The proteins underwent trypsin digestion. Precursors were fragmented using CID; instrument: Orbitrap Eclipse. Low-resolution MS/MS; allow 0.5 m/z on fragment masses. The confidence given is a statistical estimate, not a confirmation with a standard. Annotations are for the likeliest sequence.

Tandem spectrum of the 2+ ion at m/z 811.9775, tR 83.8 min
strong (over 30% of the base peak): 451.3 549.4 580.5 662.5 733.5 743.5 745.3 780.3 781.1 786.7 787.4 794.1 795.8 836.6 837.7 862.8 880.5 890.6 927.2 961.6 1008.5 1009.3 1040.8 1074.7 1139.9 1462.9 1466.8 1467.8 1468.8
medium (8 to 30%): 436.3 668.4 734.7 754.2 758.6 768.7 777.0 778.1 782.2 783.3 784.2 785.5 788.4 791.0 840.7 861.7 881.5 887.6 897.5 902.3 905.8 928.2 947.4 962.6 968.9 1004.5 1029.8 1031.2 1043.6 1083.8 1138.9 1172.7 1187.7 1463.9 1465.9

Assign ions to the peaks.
{"451.3": "y(1)", "580.5": "y(2)", "743.5": "y(3)", "890.6": "y(4)", "961.6": "y(5)", "1074.7": "y(6)", "1187.7": "y(7)", "436.3": "b(1)", "549.4": "b(2)", "662.5": "b(3)", "733.5": "b(4)", "880.5": "b(5)", "1043.6": "b(6)", "1172.7": "b(7)", "734.7": "b(4) iso1", "881.5": "b(5) iso1", "962.6": "y(5) iso1"}

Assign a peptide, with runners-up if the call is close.
- [TMTpro]-MLLAFYEK[TMTpro] (confidence 0.99)

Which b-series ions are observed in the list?
b1, b2, b3, b4, b5, b6 and b7.

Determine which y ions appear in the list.
y1, y2, y3, y4, y5, y6 and y7.

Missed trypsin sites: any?
Zero missed sites.